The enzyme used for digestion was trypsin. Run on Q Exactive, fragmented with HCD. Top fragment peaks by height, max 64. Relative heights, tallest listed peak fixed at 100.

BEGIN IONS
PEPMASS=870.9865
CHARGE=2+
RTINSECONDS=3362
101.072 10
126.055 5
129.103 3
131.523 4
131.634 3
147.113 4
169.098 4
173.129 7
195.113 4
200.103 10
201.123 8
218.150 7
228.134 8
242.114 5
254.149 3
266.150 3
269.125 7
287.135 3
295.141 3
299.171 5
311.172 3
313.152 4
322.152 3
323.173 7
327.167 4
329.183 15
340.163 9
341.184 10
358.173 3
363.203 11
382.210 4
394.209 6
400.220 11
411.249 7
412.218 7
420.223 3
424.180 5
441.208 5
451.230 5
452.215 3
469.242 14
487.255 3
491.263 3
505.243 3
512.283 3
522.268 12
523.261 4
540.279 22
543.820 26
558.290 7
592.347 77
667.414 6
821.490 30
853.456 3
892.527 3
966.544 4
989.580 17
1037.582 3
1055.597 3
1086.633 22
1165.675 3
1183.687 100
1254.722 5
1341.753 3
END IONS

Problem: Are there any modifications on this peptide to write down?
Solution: No, none.

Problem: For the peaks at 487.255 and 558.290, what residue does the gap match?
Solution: The difference is 71.035, which corresponds to alanine (A), residue mass 71.037.

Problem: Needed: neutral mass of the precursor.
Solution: That works out to 1739.958 Da: (m/z − 1.00728) × 2.

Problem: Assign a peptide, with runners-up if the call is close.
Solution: TVQASAPPPAPGPPAAIAK - 0.99

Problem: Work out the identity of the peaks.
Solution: y_13 (1183.69) | y_13 2+ (592.35) | y_9 (821.49) | y_12 2+ (543.82) | y_12 (1086.63) | b_6-H2O (540.28) | y_11 (989.58) | b_3 (329.18) | b_5-H2O (469.24) | b_4 (400.22) | int(APPP) (363.20) | int(QA) (200.10) | imm Q (101.07) | int(VQ) (228.13) | b_2 (201.12) | b_6 (558.29) | a_2 (173.13) | int(PAPG) (323.17) | y_9 2+ (411.25) | y_2 (218.15) | int(QAS-H2O) (269.13) | y_7 (667.41) | y_14 (1254.72) | int(VQA) (299.17) | b_4-H2O (382.21) | int(PP) (195.11) | y_1 (147.11) | int(ASAP) (327.17) | int(AP) (169.10) | b_5 (487.26) | b_3-H2O (311.17) | y_15 (1341.75) | int(PGPPAA) (491.26) | int(QAS) (287.14) | int(PPAPG) (420.22) | y_10 (892.53) | y_1-H2O (129.10) | int(APP) (266.15) | int(QASA) (358.17)